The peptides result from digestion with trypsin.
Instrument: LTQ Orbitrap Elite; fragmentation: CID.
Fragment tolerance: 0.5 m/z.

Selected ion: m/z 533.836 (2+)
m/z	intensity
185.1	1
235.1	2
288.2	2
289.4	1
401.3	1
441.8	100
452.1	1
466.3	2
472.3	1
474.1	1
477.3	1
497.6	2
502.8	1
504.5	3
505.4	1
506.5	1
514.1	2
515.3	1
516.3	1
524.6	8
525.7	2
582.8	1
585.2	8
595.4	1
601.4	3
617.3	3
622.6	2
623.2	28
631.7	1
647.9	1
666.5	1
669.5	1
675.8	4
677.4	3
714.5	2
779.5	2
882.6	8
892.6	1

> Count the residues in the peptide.
Peptide length = 10 residues.

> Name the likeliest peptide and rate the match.
- IAPAIEALLR - 0.99

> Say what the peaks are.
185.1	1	unknown
235.1	2	unknown
288.2	2	unknown
289.4	1	unknown
401.3	1	unknown
441.8	100	y8++
452.1	1	unknown
466.3	2	b5+
472.3	1	unknown
474.1	1	unknown
477.3	1	unknown
497.6	2	unknown
502.8	1	unknown
504.5	3	unknown
505.4	1	unknown
506.5	1	unknown
514.1	2	unknown
515.3	1	unknown
516.3	1	unknown
524.6	8	unknown
525.7	2	unknown
582.8	1	unknown
585.2	8	unknown
595.4	1	unknown
601.4	3	y5+
617.3	3	unknown
622.6	2	unknown
623.2	28	unknown
631.7	1	unknown
647.9	1	unknown
666.5	1	unknown
669.5	1	unknown
675.8	4	unknown
677.4	3	unknown
714.5	2	unknown
779.5	2	b8+
882.6	8	y8+
892.6	1	unknown

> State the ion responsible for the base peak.
m/z 441.8 is y8++: the last 8 residues (PAIEALLR), charge 2+.

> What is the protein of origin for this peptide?
Glutathione peroxidase (BAE27_02455, A0A1E7YS47), residues 153 to 162.